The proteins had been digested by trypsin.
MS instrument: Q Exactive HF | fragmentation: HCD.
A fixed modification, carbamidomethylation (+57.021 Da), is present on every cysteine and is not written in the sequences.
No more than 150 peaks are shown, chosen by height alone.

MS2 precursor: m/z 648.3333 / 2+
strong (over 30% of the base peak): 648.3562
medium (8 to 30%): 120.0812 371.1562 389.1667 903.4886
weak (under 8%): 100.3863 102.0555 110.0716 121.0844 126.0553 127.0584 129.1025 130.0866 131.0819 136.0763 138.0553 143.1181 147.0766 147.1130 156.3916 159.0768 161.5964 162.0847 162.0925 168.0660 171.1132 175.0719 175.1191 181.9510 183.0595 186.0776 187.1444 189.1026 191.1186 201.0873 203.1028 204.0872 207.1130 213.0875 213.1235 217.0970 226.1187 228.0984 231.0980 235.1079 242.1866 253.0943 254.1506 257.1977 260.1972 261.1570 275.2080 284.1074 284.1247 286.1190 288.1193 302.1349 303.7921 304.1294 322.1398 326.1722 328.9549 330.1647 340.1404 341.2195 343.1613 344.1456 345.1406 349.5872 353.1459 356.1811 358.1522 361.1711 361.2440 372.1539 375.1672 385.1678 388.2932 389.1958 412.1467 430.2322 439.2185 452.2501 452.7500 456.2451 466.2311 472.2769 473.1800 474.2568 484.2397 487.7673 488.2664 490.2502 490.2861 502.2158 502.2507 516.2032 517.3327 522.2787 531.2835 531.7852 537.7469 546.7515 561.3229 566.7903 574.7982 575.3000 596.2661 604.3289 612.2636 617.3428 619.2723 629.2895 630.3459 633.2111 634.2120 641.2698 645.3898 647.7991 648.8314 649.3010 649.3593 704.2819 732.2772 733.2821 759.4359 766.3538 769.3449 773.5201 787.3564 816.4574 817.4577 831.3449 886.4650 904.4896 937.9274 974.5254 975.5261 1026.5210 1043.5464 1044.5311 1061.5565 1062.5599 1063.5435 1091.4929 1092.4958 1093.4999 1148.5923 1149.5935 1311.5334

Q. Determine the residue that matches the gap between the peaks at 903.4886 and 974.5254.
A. The gap amounts to 71.0368; the matching residue is alanine (A) at residue mass 71.0371.

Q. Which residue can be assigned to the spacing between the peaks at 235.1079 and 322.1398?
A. The spacing comes out at 87.0319. That corresponds to serine (S), residue mass 87.0320.

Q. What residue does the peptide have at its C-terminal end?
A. K = lysine.

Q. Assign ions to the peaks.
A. y1 +K at 147.1130 | y2 +K at 275.2080 | y3 +I at 388.2932 | y4 +E at 517.3327 | y5 +Q at 645.3898 | y6 +N at 759.4359 | y7 +G at 816.4574 | y8 +S at 903.4886 | y8^2 at 452.2501 | y9 +A at 974.5254 | y9^2 at 487.7673 | y10 +S at 1061.5565 | y10^2 at 531.2835 | y11 +S at 1148.5923 | y11^2 at 574.7982 | b2 +FS at 235.1079 | b3 +S at 322.1398 | y1-18 at 129.1025 | y1-17 at 130.0866 | y2-18 at 257.1977 | y8-17 at 886.4650 | y10-18 at 1043.5464 | y10-17 at 1044.5311 | y10-18^2 at 522.2787 | b2-18 at 217.0970 | b3-18 at 304.1294 | b4-18 at 375.1672 | a2 at 207.1130 | int(NQE) at 372.1539 | imm. E at 102.0555 | imm. F at 120.0812 | imm. F isotope at 121.0844 | y8^2 isotope at 452.7500 | y9^2 isotope at 488.2664 | y10^2 isotope at 531.7852 | y11^2 isotope at 575.3000 | y7 isotope at 817.4577 | y8 isotope at 904.4896 | y9 isotope at 975.5261 | y10 isotope at 1062.5599 | y11 isotope at 1149.5935

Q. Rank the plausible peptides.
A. FSSASGNQEIKK - 99%